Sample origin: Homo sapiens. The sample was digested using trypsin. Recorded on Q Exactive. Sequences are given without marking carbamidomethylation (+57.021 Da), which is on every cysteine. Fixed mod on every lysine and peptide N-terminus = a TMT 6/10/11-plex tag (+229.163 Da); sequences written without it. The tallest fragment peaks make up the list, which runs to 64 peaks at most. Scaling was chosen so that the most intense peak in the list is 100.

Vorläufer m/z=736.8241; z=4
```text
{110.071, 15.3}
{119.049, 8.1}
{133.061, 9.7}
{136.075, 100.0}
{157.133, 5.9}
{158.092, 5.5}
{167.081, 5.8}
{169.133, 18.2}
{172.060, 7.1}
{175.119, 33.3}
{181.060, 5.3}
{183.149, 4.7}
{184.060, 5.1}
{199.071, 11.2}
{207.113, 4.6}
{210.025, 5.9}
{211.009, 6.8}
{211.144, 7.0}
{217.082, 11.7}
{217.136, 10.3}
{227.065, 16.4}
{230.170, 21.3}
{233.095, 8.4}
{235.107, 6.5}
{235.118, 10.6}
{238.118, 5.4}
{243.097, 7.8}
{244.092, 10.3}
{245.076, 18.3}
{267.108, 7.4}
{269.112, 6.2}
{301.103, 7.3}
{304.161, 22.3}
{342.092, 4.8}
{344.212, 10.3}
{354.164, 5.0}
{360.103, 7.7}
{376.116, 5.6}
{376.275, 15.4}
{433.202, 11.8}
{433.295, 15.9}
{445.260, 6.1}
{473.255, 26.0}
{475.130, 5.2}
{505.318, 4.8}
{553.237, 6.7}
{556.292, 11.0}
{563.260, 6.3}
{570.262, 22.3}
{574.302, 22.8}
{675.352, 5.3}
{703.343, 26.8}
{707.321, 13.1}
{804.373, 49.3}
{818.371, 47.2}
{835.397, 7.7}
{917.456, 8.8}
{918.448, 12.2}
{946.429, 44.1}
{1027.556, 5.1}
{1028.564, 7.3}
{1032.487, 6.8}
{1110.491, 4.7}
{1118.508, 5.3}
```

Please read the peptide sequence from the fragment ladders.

The 4+ precursor at m/z 736.8241 corresponds to a neutral mass of 2943.267 Da.

y ladder, starting at 19.018 for water plus a proton, read from the C-terminus:
y1 175.119: +156.101 = R
y2 304.161: +129.042 = E
y3 433.202: +129.041 = E
y4 570.262: +137.060 = H
y5 707.321: +137.059 = H
y6 804.373: +97.052 = P
y7 917.456: +113.083 = L/I
y8 1032.487: +115.031 = D
Last y ion to MH+: 1911.79 = a gap, not read here

The b ions, taken from the N-terminus, build up from a proton (1.007):
b1 344.212: +343.205 = N with the terminal +229.16
b2 473.255: +129.043 = E
b3 574.302: +101.047 = T
b4 703.343: +129.041 = E
b5 818.371: +115.028 = D
b6 946.429: +128.058 = Q

Given the precursor mass, the b ion at 946.429 and the y ion at 1032.487 break bonds that are 966.37 apart: a gap, not read here

That gives NETEDQ[gap 966.37]DLPHHEER; these steps do not settle the rest. Read L as L or I.

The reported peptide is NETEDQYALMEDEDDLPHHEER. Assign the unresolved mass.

- YALMEDED: calculated 966.364, observed 966.37
The whole peptide comes to 2943.267 Da, against 2943.267 measured.

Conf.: confident
Fragment ions:
immonium H: 110.071
immonium Y: 136.075
y(1)-17: 158.092
y(1): 175.119
internal-LP-28: 183.149
internal-YA-28: 207.113
internal-LP: 211.144
internal-ED-28: 217.082
internal-ED-18: 227.065
cleaved tag: 230.170
internal-YA: 235.107
internal-PH: 235.118
internal-DQ: 244.092
internal-ED: 245.076
internal-HE: 267.108
y(2): 304.161
internal-DED-18: 342.092
b(1): 344.212
y(5)^2+: 354.164
internal-DED: 360.103
internal-MED: 376.116
y(3): 433.202
a(2): 445.260
b(2): 473.255
internal-DEDD: 475.130
y(4)-17: 553.237
b(3)-18: 556.292
y(4): 570.262
b(3): 574.302
a(4): 675.352
b(4): 703.343
y(5): 707.321
y(6): 804.373
b(5): 818.371
y(7): 917.456
b(6): 946.429
y(8): 1032.487